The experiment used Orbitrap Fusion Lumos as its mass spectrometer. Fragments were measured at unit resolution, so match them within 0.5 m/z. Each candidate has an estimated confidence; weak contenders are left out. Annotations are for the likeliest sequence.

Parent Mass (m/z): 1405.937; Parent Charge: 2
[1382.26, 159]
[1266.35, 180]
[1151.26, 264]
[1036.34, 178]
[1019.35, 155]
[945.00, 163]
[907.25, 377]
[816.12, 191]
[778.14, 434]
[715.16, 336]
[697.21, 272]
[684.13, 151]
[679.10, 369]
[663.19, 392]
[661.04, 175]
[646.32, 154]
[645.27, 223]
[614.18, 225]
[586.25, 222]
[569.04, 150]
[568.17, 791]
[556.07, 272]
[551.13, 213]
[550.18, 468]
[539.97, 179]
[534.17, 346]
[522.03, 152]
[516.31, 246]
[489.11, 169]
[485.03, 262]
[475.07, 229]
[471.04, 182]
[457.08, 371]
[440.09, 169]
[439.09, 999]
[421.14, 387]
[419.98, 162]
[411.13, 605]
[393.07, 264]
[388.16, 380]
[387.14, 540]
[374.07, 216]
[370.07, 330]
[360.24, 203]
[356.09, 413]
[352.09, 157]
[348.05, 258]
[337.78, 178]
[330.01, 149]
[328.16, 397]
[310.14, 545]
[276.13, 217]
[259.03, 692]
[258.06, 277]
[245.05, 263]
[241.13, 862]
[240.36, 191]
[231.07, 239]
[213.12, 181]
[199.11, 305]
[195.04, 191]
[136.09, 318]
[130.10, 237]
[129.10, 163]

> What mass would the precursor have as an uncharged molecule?
Multiplying (m/z − 1.00728) by 2 gives a neutral mass of 2809.859 Da.

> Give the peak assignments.
276.13 y2 +EK; 534.17 y4 +EE; 663.19 y5 +E; 778.14 y6 +D; 907.25 y7 +E; 1036.34 y8 +E; 1151.26 y9 +D; 1266.35 y10 +D; 259.03 b2 +EE; 684.13 b5 +S(ph)EE; 129.10 y1-H2O; 258.06 y2-H2O; 387.14 y3-H2O; 645.27 y5-H2O; 1019.35 y8-NH3; 328.16 b3-H3PO4; 457.08 b4-H3PO4; 586.25 b5-H3PO4; 715.16 b6-H3PO4; 231.07 a2

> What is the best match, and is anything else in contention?
EES(ph)EEEEEDDEDDDEEDEEEEK
Certainty: 99%

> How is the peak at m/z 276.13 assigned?
The peak at m/z 276.13 belongs to y2, i.e. the last 2 residues (EK), charge 1+.